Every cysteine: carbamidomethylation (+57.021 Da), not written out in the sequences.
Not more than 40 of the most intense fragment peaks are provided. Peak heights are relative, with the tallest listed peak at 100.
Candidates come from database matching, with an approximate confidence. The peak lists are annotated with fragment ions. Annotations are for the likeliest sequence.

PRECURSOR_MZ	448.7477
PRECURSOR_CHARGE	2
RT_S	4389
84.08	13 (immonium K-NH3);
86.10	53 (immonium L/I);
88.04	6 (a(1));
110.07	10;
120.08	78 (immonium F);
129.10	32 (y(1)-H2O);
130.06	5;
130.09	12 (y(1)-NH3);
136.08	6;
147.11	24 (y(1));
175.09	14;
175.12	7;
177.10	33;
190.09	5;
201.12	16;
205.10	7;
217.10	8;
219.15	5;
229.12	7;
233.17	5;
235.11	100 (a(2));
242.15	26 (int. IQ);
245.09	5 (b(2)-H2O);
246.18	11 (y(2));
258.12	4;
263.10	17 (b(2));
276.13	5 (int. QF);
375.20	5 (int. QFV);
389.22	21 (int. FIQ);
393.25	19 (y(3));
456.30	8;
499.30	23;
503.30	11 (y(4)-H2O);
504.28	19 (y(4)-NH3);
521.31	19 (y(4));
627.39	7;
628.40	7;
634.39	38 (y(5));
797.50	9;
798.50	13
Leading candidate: DFIQFVK
Estimated probability: 99%
Mods: none
Theoretical neutral mass: 895.4804 Da
Mass error: +0.5 ppm
Share of listed intensity explained: 72%
Cleavages seen: 5 of 6
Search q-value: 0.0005
Organism: Toxoplasma gondii
Order not fixed by the main ion series: D1-F2

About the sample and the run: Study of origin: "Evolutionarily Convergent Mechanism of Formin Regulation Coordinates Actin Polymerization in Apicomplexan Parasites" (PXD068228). Species sampled: Toxoplasma gondii ME49. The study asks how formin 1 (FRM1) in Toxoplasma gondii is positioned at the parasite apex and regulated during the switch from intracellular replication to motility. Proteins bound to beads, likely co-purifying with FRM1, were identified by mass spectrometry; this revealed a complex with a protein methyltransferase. Recorded for this sample: strain: ME49; extract: in-gel tryptic digest. The proteins had been digested by trypsin. Instrument for these spectra: Orbitrap Eclipse.